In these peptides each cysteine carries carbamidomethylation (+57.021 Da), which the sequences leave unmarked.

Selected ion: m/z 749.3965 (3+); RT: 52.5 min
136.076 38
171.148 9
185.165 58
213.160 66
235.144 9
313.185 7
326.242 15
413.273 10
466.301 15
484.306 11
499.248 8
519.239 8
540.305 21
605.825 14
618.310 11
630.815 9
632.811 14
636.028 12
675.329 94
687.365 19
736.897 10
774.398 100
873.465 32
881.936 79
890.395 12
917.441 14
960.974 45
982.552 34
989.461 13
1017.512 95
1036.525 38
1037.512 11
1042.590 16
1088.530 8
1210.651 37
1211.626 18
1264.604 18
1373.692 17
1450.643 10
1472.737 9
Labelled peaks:
- y4, 519.239
- y5 +V, 618.310
- y6 +G, 675.329
- y7 +V, 774.398
- y8 +V, 873.465
- y9 +Y, 1036.525
- y11 +PM, 1264.604
- y11^2, 632.811
- y16^2, 881.936
- y17^2 +A, 917.441
- y18^2 +S, 960.974
- y19^2 +I, 1017.512
- b2 +VI, 213.160
- b3 +I, 326.242
- b4 +S, 413.273
- b5 +A, 484.306
- b10, 982.552
- b11^2 +P, 540.305
- b12 +M, 1210.651
- b12^2, 605.825
- b13 +Y, 1373.692
- b13^2, 687.365
- b14^2 +V, 736.897
- b5-H2O, 466.301
- a2, 185.165
- int(PSK), 313.185
- int(PSKDA), 499.248
- imm. Y, 136.076
Leading candidate: VIISAPSKDAPMYVVGVNEEK (confident)
Mods: none; Chemical formula: C100H164N24O32S; Calculated mass: 2245.1664 Da; Precursor error: +0.6 ppm; Explained intensity: 87%; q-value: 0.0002; Protein: Glyceraldehyde-3-phosphate dehydrogenase 1 (tdh1, P78958); Protein positions: 119-139; Observed mass: 2245.168 Da

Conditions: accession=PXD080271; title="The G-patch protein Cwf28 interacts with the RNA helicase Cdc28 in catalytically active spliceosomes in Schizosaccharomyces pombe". Species of origin: Schizosaccharomyces pombe. Recorded for this sample: strain: h- cwf28-TAP::KanMX4; genotype: Cwf28 C-terminally TAP-tagged; material: tandem affinity purification eluate from cells; treatment: bait: Cwf28-TAP; medium: YE + 5S, 32 °C; extract: tandem affinity purification, tryptic digest. Cleaved with trypsin. Instrument: LTQ Orbitrap Elite (fragmentation by HCD).